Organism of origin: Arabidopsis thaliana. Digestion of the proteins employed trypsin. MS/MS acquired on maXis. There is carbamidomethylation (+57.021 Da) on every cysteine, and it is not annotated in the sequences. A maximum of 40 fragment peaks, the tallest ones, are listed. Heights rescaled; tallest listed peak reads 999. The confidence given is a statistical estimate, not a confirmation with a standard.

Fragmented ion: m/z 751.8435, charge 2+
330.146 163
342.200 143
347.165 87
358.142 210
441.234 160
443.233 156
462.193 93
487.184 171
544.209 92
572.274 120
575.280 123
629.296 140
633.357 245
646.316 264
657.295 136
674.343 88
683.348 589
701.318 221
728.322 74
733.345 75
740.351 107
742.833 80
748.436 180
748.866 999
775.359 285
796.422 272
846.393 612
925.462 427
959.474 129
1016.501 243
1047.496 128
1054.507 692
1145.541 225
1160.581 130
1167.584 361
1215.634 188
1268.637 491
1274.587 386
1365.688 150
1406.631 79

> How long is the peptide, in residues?
Number of residues: 14.

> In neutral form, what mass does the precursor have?
Evaluating 2 × (m/z − 1.00728) gives 1501.672 Da.

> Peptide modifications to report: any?
Negative.

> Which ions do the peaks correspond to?
347.165 -> y(3) | 462.193 -> y(4) | 575.280 -> y(5) | 646.316 -> y(6) | 775.359 -> y(7) | 846.393 -> y(8) | 959.474 -> y(9) | 1016.501 -> y(10) | 1145.541 -> y(11) | 1274.587 -> y(12) | 358.142 -> b(3) | 487.184 -> b(4) | 544.209 -> b(5) | 657.295 -> b(6) | 728.322 -> b(7) | 629.296 -> y(6)-NH3 | 330.146 -> a(3) | 742.833 -> parent-H2O 2+

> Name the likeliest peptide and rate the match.
PMEEGLAEAIDDGR (near certain)

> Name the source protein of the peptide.
Elongation factor 2 (LOS1, Q9ASR1), residues 593 to 606.

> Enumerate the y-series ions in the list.
y3, y4, y5, y6, y7, y8, y9, y10, y11 and y12.

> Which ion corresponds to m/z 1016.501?
That's y(10) at m/z 1016.501, in other words the last 10 residues (GLAEAIDDGR), charge 1+.